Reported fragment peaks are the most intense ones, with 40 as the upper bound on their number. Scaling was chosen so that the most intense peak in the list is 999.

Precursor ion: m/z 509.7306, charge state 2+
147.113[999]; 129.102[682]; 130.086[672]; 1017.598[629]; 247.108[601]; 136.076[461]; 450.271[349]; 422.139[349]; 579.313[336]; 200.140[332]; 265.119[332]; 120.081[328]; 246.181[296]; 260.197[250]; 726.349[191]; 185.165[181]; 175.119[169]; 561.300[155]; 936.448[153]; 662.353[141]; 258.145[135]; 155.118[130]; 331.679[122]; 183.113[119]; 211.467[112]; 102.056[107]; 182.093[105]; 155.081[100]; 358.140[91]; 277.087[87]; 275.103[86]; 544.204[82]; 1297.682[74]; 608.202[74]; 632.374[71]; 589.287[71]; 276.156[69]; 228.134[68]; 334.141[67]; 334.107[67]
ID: EYM(ox)EGFVK - 99%
Elemental formula: C46H67N9O15S; Theoretical neutral mass: 1017.4477 Da; Share of listed intensity explained: 61%; Bond coverage: 5 of 7; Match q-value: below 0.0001; From protein: Leucine--tRNA ligase (leuS, P36430); Taxon: Bacillus subtilis; Order not fixed by the main ion series: E1-Y2, G5-F6
Fragment ions:
- y1, 147.113
- y2, 246.181
- y4, 450.271
- y5, 579.313
- y6, 726.349
- y1-H2O, 129.102
- y1-NH3, 130.086
- y5-H2O, 561.300
- y6-CH4SO, 662.353
- b2-H2O, 275.103
- b3-H2O, 422.139
- b5-H2O, 608.202
- a1, 102.056
- a2, 265.119
- M(ox)E internal, 277.087
- M(ox)EG internal, 334.107
- EGF internal, 334.141
- immonium F, 120.081
- immonium Y, 136.076

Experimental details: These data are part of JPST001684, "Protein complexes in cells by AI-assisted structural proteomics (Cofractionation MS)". organism=Bacillus subtilis subsp. subtilis str. 168. Conditions of this sample: strain: 168. Digestion: trypsin. For these measurements the instrument was Q Exactive.